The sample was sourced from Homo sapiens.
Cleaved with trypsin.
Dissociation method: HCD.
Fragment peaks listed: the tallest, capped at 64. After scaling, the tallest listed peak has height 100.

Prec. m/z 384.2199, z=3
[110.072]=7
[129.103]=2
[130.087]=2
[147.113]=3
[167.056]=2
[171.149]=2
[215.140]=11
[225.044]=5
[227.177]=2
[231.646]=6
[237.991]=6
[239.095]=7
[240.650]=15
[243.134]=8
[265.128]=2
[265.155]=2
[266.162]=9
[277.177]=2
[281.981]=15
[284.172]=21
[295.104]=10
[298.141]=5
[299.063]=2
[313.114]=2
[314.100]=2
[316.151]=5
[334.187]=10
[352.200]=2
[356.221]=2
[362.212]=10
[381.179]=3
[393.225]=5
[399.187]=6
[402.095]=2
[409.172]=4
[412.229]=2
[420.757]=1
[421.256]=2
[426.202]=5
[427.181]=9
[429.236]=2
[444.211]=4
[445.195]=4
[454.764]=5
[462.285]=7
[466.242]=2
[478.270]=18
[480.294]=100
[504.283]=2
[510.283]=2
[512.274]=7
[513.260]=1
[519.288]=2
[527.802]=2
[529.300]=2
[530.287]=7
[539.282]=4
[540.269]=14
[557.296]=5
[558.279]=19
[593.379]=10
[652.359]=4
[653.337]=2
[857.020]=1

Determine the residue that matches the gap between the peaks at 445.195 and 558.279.
The gap equals 113.084 and corresponds to leucine or isoleucine (L/I), which has a residue mass of 113.084.

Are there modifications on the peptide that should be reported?
Yes, deamidation on N3.

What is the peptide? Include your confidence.
LEN(+0.98)SIIPVHK
Chance of being right: 99%
Alternatives: none in contention

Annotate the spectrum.
110.072 H immonium; 129.103 y1-H2O; 130.087 y1-NH3; 147.113 y1; 215.140 a2; 227.177 int. II; 240.650 y4(2+); 243.134 b2; 266.162 y2-H2O; 284.172 y2; 298.141 int. N(+0.98)SI-H2O; 316.151 int. N(+0.98)SI; 334.187 int. PVH; 427.181 b4-H2O; 429.236 int. N(+0.98)SII; 445.195 b4; 454.764 y8(2+); 462.285 y4-H2O; 480.294 y4; 510.283 y9-H2O(2+); 519.288 y9(2+); 530.287 a5; 540.269 b5-H2O; 558.279 b5; 593.379 y5

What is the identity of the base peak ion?
At m/z 480.294: y4, corresponding to the last 4 residues (PVHK), charge 1+.